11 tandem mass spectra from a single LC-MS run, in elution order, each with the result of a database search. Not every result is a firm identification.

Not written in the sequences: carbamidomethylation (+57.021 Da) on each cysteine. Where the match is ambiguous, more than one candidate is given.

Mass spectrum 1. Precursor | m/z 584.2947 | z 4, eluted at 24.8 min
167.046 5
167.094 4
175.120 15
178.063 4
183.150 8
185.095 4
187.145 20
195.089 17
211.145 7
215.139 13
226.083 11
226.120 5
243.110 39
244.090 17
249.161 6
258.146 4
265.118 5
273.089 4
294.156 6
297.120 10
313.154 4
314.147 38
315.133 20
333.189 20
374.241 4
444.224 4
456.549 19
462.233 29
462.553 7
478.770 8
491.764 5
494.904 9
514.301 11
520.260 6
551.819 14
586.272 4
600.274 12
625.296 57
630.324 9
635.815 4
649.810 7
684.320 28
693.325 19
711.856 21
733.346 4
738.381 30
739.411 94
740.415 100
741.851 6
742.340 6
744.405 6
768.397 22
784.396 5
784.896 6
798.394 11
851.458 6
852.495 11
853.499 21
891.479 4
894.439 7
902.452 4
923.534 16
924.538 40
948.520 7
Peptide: GHVDSLGHVHCVSPLLYETGR isolated at M+1
Probability correct: 99%
Modifications: only the fixed ones
Bond coverage: 13 of 20
From protein: Sushi domain containing 2 (SUSD2, F6QE14)
Location: 104-124
Peaks accounted for: 175.120 y1 +R | 333.189 y3 +TG | 462.233 y4 +E | 625.296 y5 +Y | 313.154 y5++ | 738.381 y6 +L | 851.458 y7 +L | 948.520 y8 +P | 195.089 b2 +GH | 294.156 b3 +V | 902.452 b9 | 520.260 b10++ +H | 600.274 b11++ +C | 649.810 b12++ +V | 693.325 b13++ +S | 462.553 b13+++ | 741.851 b14++ +P | 494.904 b14+++ | 798.394 b15++ +L | 444.224 y4-H2O | 684.320 b13-H2O++ | 167.094 a2 | 258.146 internal SLG

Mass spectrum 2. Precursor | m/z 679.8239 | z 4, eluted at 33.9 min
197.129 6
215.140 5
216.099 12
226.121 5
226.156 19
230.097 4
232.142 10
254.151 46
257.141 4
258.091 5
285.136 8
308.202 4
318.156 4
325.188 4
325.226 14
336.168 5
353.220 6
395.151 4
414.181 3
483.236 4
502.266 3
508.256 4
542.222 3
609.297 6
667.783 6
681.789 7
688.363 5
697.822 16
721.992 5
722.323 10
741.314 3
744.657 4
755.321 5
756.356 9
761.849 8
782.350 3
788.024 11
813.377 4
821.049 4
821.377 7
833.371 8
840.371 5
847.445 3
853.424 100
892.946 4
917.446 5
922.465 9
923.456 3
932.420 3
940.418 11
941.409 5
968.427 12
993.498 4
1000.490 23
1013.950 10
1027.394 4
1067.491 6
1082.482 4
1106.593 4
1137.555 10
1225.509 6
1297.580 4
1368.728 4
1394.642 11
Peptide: GPVVPTHFGNADGAPCHFPFTFEGR isolated at M+2
Probability correct: 99%
Modifications: only the fixed ones
Bond coverage: 14 of 24
Peaks accounted for: 232.142 y2 +GR | 508.256 y4 +FE | 609.297 y5 +T | 853.424 y7 +PF | 1000.490 y8 +F | 1137.555 y9 +H | 1297.580 y10 +C | 1394.642 y11 +P | 697.822 y11++ | 761.849 y13++ +GA | 940.418 y17++ | 1013.950 y18++ +F | 1082.482 y19++ +H | 721.992 y19+++ | 788.024 y21+++ +PT | 821.049 y22+++ +V | 254.151 b3 +GPV | 353.220 b4 +V | 226.156 a3 | 325.226 a4 | 197.129 internal PV | 226.121 internal GAP | 230.097 internal PC-CO | 257.141 internal HF-CO | 258.091 internal PC | 285.136 internal HF | 318.156 internal PTH-H2O | 336.168 internal PTH | 395.151 internal PCH | 483.236 internal PTHF | 542.222 internal PCHF | 722.323 y19+++ iso1 | 821.377 y22+++ iso1

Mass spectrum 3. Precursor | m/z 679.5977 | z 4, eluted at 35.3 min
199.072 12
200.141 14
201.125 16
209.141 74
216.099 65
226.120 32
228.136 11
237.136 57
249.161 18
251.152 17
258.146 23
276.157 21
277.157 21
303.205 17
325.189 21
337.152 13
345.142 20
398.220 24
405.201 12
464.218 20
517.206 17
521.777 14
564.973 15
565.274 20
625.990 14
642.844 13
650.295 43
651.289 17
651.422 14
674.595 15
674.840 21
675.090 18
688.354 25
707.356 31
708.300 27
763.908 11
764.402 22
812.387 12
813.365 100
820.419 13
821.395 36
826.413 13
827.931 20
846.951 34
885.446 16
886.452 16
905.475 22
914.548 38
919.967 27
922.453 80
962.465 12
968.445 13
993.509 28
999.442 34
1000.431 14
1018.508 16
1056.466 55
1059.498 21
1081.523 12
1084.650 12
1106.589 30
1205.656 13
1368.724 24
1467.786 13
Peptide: HVAEQLLNHLEEIQHTISTDEEK isolated at M+2
Probability correct: 99%
Modifications: none
Bond coverage: 14 of 22
From protein: Rho guanine nucleotide exchange factor 1 (ARHGEF1, A0A3Q2GZS0)
Location: 193-215
Peaks accounted for: 276.157 y2 +EK | 405.201 y3 +E | 708.300 y6 +STD | 821.395 y7 +I | 922.453 y8 +T | 1059.498 y9 +H | 1018.508 y17++ | 826.413 y21+++ | 237.136 b2 +HV | 565.274 b5 +AEQ | 905.475 b8 +LLN | 521.777 b9++ +H | 642.844 b11++ +LE | 707.356 b12++ +E | 763.908 b13++ +I | 827.931 b14++ +Q | 258.146 y2-H2O | 209.141 a2 | 674.595 parent-H2O++++ | 674.840 parent-NH3++++ | 675.090 parent-NH3++++ iso1

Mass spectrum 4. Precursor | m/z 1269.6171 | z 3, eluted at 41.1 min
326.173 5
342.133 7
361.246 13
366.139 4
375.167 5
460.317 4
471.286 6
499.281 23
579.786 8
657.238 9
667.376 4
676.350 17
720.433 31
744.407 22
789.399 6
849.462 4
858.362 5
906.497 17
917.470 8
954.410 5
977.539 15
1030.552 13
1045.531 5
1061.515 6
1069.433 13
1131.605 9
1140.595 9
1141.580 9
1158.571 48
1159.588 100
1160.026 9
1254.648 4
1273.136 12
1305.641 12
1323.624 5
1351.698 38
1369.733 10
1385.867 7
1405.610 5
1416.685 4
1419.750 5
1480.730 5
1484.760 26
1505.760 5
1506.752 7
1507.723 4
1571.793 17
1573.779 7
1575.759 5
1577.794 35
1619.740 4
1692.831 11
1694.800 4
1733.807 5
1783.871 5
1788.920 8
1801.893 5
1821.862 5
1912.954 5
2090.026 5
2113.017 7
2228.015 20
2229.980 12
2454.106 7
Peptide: RGWVPASYLEPLDSPDEAEDPEPNYAGEPYVTIK isolated at M+2
Probability correct: 99%
Modifications: none
Bond coverage: 22 of 33
From protein: Neutrophil cytosolic factor 1 (NCF1, A0A9L0QYV6)
Location: 202-235
Peaks accounted for: 361.246 y3 +TIK | 460.317 y4 +V | 720.433 y6 +PY | 849.462 y7 +E | 906.497 y8 +G | 977.539 y9 +A | 1140.595 y10 +Y | 1254.648 y11 +N | 1351.698 y12 +P | 676.350 y12++ | 1480.730 y13 +E | 1577.794 y14 +P | 789.399 y14++ | 1692.831 y15 +D | 1821.862 y16 +E | 1323.624 y24++ | 499.281 b4 | 667.376 b6 +PA | 917.470 b8 +SY | 1030.552 b9 +L | 1159.588 b10 +E | 1369.733 b12 +PL | 1484.760 b13 +D | 1571.793 b14 +S | 1783.871 b16 +PD | 2113.017 b19 +EAE | 2228.015 b20 +D | 2454.106 b22 +PE | 1694.800 y31-NH3++ | 1141.580 b10-H2O | 471.286 a4 | 1131.605 a10 | 326.173 internal PLD | 342.133 internal PDE | 375.167 internal PNY | 657.238 internal PDEAED

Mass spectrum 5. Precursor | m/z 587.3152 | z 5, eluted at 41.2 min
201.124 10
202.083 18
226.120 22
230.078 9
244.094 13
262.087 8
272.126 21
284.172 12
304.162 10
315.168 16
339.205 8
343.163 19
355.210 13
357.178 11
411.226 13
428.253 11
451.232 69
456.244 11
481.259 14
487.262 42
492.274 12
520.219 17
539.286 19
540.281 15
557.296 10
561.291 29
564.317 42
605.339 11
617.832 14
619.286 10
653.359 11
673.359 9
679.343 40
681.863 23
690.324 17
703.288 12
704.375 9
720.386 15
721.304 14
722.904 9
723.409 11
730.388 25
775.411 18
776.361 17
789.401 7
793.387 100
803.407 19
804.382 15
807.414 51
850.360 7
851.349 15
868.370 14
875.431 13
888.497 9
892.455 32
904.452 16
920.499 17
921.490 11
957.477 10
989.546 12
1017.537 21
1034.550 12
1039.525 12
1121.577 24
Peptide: unassigned

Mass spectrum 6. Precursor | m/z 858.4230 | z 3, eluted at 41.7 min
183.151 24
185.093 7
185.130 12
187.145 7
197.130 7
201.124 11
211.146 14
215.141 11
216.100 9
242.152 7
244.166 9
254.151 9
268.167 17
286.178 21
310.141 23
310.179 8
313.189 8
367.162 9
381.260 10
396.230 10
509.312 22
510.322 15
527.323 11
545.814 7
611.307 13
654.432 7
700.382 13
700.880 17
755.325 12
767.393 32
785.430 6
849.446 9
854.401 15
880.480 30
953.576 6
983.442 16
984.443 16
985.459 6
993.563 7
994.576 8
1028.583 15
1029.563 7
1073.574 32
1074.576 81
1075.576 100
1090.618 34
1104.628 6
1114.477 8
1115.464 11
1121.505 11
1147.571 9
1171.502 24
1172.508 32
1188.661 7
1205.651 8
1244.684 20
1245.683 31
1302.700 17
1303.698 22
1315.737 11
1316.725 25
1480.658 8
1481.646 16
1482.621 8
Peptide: SSWWAHVEMGPPDPILGVTEAYK isolated at M+3
Probability correct: 99%
Modifications: none
Bond coverage: 13 of 22
From protein: Aspartate aminotransferase, mitochondrial (GOT2, P08907)
Location: 1-23
Peaks accounted for: 310.179 y2 +YK | 611.307 y5 +TEA | 767.393 y7 +GV | 880.480 y8 +L | 993.563 y9 +I | 1090.618 y10 +P | 545.814 y10++ | 1205.651 y11 +D | 1302.700 y12 +P | 700.382 y13++ +P | 755.325 b6 | 854.401 b7 +V | 983.442 b8 +E | 1114.477 b9 +M | 1171.502 b10 +G | 1480.658 b13 +PPD | 1073.574 y10-NH3 | 310.141 internal PPD | 367.162 internal GPPD | 700.880 y13++ iso1 | 984.443 b8 iso1 | 1074.576 y10-NH3 iso1 | 1075.576 y10-NH3 iso2 | 1172.508 b10 iso1 | 1303.698 y12 iso1

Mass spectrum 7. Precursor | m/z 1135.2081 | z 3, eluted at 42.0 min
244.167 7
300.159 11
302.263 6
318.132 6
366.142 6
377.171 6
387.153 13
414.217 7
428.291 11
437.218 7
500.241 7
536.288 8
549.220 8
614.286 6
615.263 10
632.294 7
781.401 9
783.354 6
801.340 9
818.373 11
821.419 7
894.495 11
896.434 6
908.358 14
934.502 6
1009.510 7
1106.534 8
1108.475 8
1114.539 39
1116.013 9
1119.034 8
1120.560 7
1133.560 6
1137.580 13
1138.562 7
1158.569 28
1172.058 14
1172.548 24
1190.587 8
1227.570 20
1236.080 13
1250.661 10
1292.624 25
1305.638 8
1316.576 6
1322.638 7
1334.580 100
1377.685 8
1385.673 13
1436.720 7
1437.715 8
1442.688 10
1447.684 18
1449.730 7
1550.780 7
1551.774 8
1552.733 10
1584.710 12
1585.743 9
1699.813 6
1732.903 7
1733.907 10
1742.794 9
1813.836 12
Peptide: TESSLNWLQDPAFVASAHIPESLGSSQGDDDK isolated at M+2
Probability correct: 90%
Modifications: none
Bond coverage: 16 of 31
From protein: Semaphorin-4B (SEMA4B, F6UP61)
Location: 217-248
Peaks accounted for: 377.171 y3 +DDK | 549.220 y5 +GD | 908.358 y9 | 1108.475 y11 +SL | 1334.580 y13 +PE | 1447.684 y14 +I | 1584.710 y15 +H | 1742.794 y17 +SA | 1813.836 y18 +A | 1114.539 y22++ | 1172.058 y23++ +D | 1236.080 y24++ +Q | 1292.624 y25++ +L | 1385.673 y26++ +W | 1442.688 y27++ +N | 318.132 b3 +TES | 632.294 b6 +SLN | 818.373 b7 +W | 1316.576 y13-H2O | 1227.570 y24-NH3++ | 387.153 b4-H2O | 500.241 b5-H2O | 614.286 b6-H2O | 615.263 b6-NH3 | 801.340 b7-NH3 | 1138.562 b21-H2O++ | 414.217 internal LNW

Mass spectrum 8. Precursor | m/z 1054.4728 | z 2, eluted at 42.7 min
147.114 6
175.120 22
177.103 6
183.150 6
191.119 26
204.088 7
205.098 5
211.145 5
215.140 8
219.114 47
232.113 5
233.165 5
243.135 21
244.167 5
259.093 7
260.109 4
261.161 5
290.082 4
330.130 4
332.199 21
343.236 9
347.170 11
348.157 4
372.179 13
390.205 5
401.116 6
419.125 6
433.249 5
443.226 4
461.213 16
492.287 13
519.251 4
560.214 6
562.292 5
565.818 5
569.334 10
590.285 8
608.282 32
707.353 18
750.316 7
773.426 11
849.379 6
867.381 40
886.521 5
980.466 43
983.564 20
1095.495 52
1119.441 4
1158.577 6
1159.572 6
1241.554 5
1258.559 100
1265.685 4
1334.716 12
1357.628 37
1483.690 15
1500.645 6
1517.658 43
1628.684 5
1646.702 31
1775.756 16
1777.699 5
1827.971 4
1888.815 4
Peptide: AFLEECVYDLCVFNGDR isolated at M+1
Probability correct: 99%
Modifications: only the fixed ones
Bond coverage: 13 of 16
From protein: Fc gamma binding protein (FCGBP, A0A3Q2I7S8)
Location: 398-414
Peaks accounted for: 175.120 y1 +R | 347.170 y3 +GD | 461.213 y4 +N | 608.282 y5 +F | 707.353 y6 +V | 867.381 y7 +C | 980.466 y8 +L | 1095.495 y9 +D | 1258.559 y10 +Y | 1357.628 y11 +V | 1517.658 y12 +C | 1775.756 y14 +EE | 1888.815 y15 +L | 219.114 b2 +AF | 332.199 b3 +L | 590.285 b5 +EE | 750.316 b6 +C | 849.379 b7 +V | 1500.645 y12-NH3 | 191.119 a2 | 562.292 a5 | 215.140 internal LE-CO | 232.113 internal CV-CO | 233.165 internal FL-CO | 243.135 internal LE | 259.093 internal EE | 260.109 internal CV | 261.161 internal FL | 290.082 internal EC | 372.179 internal LEE | 390.205 internal FLE | 401.116 internal EEC-H2O | 419.125 internal EEC | 519.251 internal FLEE

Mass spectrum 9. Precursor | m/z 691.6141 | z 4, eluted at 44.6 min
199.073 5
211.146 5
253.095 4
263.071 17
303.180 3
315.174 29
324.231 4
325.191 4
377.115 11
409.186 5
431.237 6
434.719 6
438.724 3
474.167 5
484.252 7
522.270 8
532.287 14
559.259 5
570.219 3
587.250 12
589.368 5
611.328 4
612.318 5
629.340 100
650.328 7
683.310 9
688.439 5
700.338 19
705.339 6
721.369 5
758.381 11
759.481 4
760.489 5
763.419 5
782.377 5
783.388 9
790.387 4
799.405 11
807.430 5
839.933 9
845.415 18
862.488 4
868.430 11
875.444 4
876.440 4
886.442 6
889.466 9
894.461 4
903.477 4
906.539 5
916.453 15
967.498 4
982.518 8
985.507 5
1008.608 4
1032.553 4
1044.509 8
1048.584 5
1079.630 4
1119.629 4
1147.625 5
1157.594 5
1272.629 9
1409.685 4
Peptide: DM(+15.99)NPLLVSVVLGVHDLQASEPTQQR isolated at M+1
Probability correct: 99%
Modifications: oxidation on M2
Bond coverage: 21 of 24
From protein: Proteinase 3 (PRTN3, A0A3Q2HN65)
Location: 77-101
Peaks accounted for: 303.180 y2 +QR | 431.237 y3 +Q | 532.287 y4 +T | 629.340 y5 +P | 315.174 y5++ | 758.381 y6 +E | 845.415 y7 +S | 916.453 y8 +A | 1044.509 y9 +Q | 1157.594 y10 +L | 1272.629 y11 +D | 1409.685 y12 +H | 705.339 y12++ | 783.388 y14++ +GV | 839.933 y15++ +L | 889.466 y16++ +V | 982.518 y18++ +SV | 263.071 b2 +DM(+15.99) | 377.115 b3 +N | 474.167 b4 +P | 587.250 b5 +L | 700.338 b6 +L | 799.405 b7 +V | 886.442 b8 +S | 985.507 b9 +V | 611.328 y5-H2O | 612.318 y5-NH3 | 199.073 b2-CH4SO | 683.310 b6-NH3 | 782.377 b7-NH3 | 868.430 b8-H2O | 967.498 b9-H2O | 559.259 a5 | 211.146 internal PL | 253.095 internal HD | 324.231 internal PLL | 325.191 internal NPL | 409.186 internal GVHD

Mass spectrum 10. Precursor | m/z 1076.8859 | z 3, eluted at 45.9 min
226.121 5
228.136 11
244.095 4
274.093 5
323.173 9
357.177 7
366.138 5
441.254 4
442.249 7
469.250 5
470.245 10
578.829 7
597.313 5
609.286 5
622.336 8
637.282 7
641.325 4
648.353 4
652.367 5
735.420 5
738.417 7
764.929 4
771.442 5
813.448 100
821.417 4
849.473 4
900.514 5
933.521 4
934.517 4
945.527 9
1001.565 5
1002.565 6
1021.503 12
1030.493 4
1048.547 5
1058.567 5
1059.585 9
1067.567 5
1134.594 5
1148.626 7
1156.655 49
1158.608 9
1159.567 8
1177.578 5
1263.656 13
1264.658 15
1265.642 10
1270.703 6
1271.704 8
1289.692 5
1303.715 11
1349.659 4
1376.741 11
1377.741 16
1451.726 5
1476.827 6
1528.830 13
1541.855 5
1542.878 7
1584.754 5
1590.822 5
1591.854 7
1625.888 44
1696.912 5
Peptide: NIESSSPDTVEVSWAPPQFPGGPILGYNLR isolated at M+1
Probability correct: 90%
Modifications: none
Bond coverage: 12 of 29
From protein: Tyrosine-protein kinase receptor (ROS1, F6XJD0)
Location: 211-240
Peaks accounted for: 622.336 y5 | 735.420 y6 +L | 1002.565 y9 +GPI | 1059.585 y10 +G | 1156.655 y11 +P | 578.829 y11++ | 1303.715 y12 +F | 652.367 y12++ | 1528.830 y14 +PQ | 764.929 y14++ | 1625.888 y15 +P | 813.448 y15++ | 1696.912 y16 +A | 228.136 b2 +NI | 357.177 b3 +E | 1030.493 b10 | 1584.754 b15-H2O | 226.121 internal PQ | 323.173 internal PPQ | 470.245 internal PPQF

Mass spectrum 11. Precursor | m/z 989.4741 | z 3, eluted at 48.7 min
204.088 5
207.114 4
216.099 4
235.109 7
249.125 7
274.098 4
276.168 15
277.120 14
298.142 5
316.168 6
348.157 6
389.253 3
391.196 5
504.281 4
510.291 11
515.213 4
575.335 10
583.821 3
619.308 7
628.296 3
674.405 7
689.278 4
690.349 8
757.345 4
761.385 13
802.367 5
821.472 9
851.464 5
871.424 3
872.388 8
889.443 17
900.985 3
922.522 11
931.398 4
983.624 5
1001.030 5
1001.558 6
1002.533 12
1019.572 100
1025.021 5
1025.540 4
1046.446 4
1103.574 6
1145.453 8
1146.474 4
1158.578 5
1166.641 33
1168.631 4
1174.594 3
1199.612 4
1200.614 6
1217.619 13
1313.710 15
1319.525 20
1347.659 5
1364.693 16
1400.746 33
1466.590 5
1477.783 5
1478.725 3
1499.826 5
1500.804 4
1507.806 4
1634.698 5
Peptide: SSPSNSELEDSADFVSFFPTFVWTLR isolated at M+1
Probability correct: 98%
Modifications: none
Bond coverage: 16 of 25
From protein: Guanylate binding protein 1 (GBP1, F7D8W6)
Location: 156-181
Peaks accounted for: 389.253 y3 +TLR | 575.335 y4 +W | 674.405 y5 +V | 821.472 y6 +F | 922.522 y7 +T | 1019.572 y8 +P | 510.291 y8++ | 1166.641 y9 +F | 583.821 y9++ | 1313.710 y10 +F | 1400.746 y11 +S | 1499.826 y12 +V | 1347.659 y23++ | 689.278 b7 | 802.367 b8 +L | 931.398 b9 +E | 1046.446 b10 +D | 1319.525 b13 +SAD | 1466.590 b14 +F | 1001.558 y8-H2O | 1002.533 y8-NH3 | 1634.698 b16-H2O | 207.114 internal SF-CO | 235.109 internal SF | 249.125 internal TF | 515.213 internal PSNSE | 628.296 internal PSNSEL

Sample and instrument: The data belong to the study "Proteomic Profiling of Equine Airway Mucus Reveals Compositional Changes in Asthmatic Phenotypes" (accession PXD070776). The sample analysed here came from Equus caballus. Sample details: material: airway mucus from bronchoalveolar lavage fluid; extract: Alcian Blue precipitated mucus pellet, FASP tryptic digest. The digesting enzyme was trypsin. The measurements used Q Exactive HF as the mass spectrometer and HCD for fragmentation.